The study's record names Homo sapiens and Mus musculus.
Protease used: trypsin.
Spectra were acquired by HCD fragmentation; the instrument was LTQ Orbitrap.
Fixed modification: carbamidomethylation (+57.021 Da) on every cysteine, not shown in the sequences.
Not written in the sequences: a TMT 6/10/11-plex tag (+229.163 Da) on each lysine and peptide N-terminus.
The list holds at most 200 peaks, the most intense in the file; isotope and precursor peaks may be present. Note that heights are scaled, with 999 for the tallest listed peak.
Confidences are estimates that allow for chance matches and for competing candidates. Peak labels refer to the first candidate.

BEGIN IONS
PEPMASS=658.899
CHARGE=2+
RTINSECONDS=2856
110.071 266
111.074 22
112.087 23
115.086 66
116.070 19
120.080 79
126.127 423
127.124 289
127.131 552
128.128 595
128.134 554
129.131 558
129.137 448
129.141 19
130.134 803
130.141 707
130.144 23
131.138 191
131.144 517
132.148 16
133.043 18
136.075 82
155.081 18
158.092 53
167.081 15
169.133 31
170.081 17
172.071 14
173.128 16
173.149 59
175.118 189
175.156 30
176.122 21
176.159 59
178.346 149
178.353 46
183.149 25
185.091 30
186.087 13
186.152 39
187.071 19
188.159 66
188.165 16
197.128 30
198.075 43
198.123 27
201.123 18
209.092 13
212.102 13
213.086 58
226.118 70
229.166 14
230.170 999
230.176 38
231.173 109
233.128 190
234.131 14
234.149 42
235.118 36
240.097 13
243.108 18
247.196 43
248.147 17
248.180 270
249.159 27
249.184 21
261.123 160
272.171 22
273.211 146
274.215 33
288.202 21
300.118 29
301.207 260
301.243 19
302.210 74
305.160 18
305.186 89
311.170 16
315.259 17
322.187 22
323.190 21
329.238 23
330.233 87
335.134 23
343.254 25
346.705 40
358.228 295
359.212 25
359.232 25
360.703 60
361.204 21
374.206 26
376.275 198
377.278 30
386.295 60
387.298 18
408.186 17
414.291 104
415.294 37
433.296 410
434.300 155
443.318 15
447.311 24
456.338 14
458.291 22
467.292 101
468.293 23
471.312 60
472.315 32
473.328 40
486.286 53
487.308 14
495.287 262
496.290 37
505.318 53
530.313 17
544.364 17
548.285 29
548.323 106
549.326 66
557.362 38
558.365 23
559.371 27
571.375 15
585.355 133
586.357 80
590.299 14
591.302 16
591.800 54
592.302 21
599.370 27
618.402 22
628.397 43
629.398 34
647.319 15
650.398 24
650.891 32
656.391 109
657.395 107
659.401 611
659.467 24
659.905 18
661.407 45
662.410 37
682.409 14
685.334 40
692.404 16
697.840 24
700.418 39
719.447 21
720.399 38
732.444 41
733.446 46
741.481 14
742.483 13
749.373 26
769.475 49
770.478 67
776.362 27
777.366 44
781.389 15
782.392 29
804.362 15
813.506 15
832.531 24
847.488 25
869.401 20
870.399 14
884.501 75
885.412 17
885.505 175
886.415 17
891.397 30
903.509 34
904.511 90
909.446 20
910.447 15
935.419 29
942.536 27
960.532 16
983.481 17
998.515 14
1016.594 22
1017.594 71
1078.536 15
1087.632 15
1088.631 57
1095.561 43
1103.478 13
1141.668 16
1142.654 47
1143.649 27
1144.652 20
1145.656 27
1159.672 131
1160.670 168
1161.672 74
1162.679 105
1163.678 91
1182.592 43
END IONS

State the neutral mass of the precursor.
The value is 1315.783 Da, the product of (m/z − 1.00728) and 2.

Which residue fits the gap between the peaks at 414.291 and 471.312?
The spacing comes out at 57.021. That corresponds to glycine (G), residue mass 57.021.

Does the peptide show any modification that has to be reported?
Modifications to report: none.

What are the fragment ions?
230.170: tag ion, 130.134: tag reporter, 130.141: tag reporter, 128.128: tag reporter, 129.131: tag reporter, 128.134: tag reporter, 127.131: tag reporter, 131.144: tag reporter, 129.137: tag reporter, 126.127: tag reporter, 433.296: y2, 127.124: tag reporter, 301.207: b1, 376.275: y1, 131.138: tag reporter, 885.505: y7-H2O, 434.300: y2 iso1, 273.211: a1, 585.355: b4, 231.173: tag ion iso1, 656.391: b5, 548.323: y3, 414.291: b2, 586.357: b4 iso1, 884.501: b7, 302.210: b1 iso1, 549.326: y3 iso1, 471.312: b3, 386.295: a2, 769.475: b6, 661.407: y4, 628.397: a5, 732.444: y5, 557.362: a4, 662.410: y4 iso1, 415.294: b2 iso1, 629.398: a5 iso1, 903.509: y7, 274.215: a1 iso1, 472.315: b3 iso1, 377.278: y1 iso1, 130.144: tag reporter, 558.365: a4 iso1, 1016.594: y8, 129.141: tag reporter, 243.108: internal-GNA, 387.298: a2 iso1, 530.313: y3-H2O, 132.148: tag reporter iso1, 443.318: a3, 741.481: a6, 742.483: a6 iso1

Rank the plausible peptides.
ALGNAIDGK
Match probability: 99%

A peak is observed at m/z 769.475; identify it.
Identity of m/z 769.475: b6 - the first 6 residues (ALGNAI), charge 1+.